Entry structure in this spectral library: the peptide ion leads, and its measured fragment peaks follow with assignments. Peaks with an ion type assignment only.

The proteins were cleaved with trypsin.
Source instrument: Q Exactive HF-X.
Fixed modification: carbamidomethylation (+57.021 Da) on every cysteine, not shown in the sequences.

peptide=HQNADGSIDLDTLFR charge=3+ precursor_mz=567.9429
1. 110.071 / 28 <imm(H)>
2. 120.081 / 19 <imm(F)>
3. 158.092 / 6 <y1-NH3>
4. 173.128 / 15 <internal-SI-CO>
5. 175.118 / 31 <y1>
6. 201.123 / 41 <internal-SI>
7. 215.138 / 10 <internal-TL>
8. 229.117 / 29 <internal-ID>
9. 249.097 / 10 <b2-NH3>
10. 266.124 / 31 <b2>
11. 305.160 / 17 <y2-NH3>
12. 322.186 / 24 <y2>
13. 346.641 / 9 <b7-H2O^2>
14. 362.156 / 9 <b3-H2O>
15. 380.168 / 17 <b3>
16. 435.271 / 19 <y3>
17. 451.204 / 19 <b4>
18. 536.318 / 83 <y4>
19. 566.230 / 25 <b5>
20. 623.251 / 29 <b6>
21. 633.334 / 15 <y5-H2O>
22. 651.344 / 100 <y5>
23. 682.286 / 7 <a7>
24. 692.272 / 70 <b7-H2O>
25. 710.283 / 65 <b7>
26. 746.420 / 7 <y6-H2O>
27. 764.427 / 49 <y6>
28. 823.362 / 6 <b8>
29. 861.441 / 13 <y7-H2O>
30. 879.454 / 99 <y7>
31. 938.391 / 32 <b9>
32. 992.535 / 7 <y8>
Match probability: 0.99